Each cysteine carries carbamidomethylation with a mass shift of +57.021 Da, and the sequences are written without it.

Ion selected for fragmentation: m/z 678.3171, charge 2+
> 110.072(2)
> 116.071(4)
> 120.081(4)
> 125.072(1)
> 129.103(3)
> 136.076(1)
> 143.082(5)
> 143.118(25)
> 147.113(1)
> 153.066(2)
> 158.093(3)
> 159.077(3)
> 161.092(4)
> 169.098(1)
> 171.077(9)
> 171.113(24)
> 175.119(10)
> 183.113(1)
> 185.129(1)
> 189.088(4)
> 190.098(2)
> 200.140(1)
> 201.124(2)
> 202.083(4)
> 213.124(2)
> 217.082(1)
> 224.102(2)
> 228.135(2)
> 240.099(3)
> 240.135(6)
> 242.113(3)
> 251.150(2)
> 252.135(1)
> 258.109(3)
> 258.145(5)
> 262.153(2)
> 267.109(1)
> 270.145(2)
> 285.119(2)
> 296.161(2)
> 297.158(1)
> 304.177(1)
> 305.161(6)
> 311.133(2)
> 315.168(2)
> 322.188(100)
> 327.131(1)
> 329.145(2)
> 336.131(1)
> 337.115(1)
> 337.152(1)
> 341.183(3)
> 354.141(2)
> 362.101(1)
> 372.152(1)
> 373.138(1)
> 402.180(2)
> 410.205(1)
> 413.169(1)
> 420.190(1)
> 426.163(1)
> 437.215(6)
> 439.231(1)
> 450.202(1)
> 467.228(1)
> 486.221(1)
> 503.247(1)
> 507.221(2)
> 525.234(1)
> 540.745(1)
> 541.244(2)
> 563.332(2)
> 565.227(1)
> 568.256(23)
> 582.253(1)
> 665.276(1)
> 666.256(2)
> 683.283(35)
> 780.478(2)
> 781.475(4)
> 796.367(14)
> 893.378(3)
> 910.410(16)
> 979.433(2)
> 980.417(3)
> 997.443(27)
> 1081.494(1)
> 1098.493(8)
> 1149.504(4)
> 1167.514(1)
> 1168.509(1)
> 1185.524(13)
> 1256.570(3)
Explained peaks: 175.119 -> y1 +R; 322.188 -> y2 +F; 437.215 -> y3 +D; 568.256 -> y4 +M; 683.283 -> y5 +D; 796.367 -> y6 +L; 910.410 -> y7 +N; 997.443 -> y8 +S; 1098.493 -> y9 +T; 1185.524 -> y10 +S; 1256.570 -> y11 +A; 171.113 -> b2 +VA; 258.145 -> b3 +S; 158.093 -> y1-NH3; 304.177 -> y2-H2O; 305.161 -> y2-NH3; 420.190 -> y3-NH3; 665.276 -> y5-H2O; 666.256 -> y5-NH3; 893.378 -> y7-NH3; 979.433 -> y8-H2O; 980.417 -> y8-NH3; 540.745 -> y9-H2O²⁺; 1167.514 -> y10-H2O; 240.135 -> b3-H2O; 341.183 -> b4-H2O; 143.118 -> a2; 159.077 -> internal-AS; 161.092 -> internal-ST-CO; 171.077 -> internal-ST-H2O; 189.088 -> internal-ST; 200.140 -> internal-NL-CO; 202.083 -> internal-SN; 228.135 -> internal-NL; 297.158 -> internal-SNL-H2O; 315.168 -> internal-SNL; 362.101 -> internal-DMD; 120.081 -> immonium F; 541.244 -> y9-H2O²⁺+i; 1168.509 -> y10-H2O+i
Peptide: VASTSNLDMDFR (firm)
PTMs: none; Formula: C56H90N16O21S; Mass error: +0.7 ppm; Share of listed intensity explained: 80%; Bond coverage: 11 of 11; Source protein: Phospholipid transfer protein (PLTP, P55058); Taxon: Homo sapiens; Neutral mass: 1354.620 Da

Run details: The sample was prepared from Homo sapiens. How were the ions fragmented? By HCD.